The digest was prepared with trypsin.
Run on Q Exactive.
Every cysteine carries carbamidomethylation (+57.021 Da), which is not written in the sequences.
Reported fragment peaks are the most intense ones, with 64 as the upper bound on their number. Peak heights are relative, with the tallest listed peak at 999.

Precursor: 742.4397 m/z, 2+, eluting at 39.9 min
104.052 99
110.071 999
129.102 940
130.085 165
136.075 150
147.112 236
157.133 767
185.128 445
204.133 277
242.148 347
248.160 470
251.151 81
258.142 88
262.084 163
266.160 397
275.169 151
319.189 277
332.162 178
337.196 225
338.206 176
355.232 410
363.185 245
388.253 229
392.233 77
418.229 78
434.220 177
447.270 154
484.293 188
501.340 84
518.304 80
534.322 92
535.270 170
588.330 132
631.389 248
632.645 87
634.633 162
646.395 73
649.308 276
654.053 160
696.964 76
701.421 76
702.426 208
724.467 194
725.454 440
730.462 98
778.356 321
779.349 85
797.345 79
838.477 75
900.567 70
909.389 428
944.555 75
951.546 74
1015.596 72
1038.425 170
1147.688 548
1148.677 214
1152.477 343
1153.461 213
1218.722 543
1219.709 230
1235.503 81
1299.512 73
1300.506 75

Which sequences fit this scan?
HKAPVIHIAVVDGK 99%

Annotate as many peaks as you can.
{"147.112": "y1", "204.133": "y2", "418.229": "y4", "588.330": "y6", "701.421": "y7", "838.477": "y8", "951.546": "y9", "1147.688": "y11", "1218.722": "y12", "266.160": "b2", "337.196": "b3", "646.395": "b6", "392.233": "b7++", "484.293": "b9++", "129.102": "y1-H2O", "130.085": "y1-NH3", "319.189": "b3-H2O", "1148.677": "b11-NH3", "447.270": "PVIH internal", "631.389": "PVIHIA internal", "110.071": "H immonium"}
Probable second peptide in the scan: AIM[+15.9949]NEMENTADTK/2 at m/z 742.32, with b2 185.128, y2 248.160, b3 332.162, y3 363.185, y4 434.220, y5 535.270, y6 649.308, y7 778.356, y8 909.389, y10 1152.477, y11 1299.512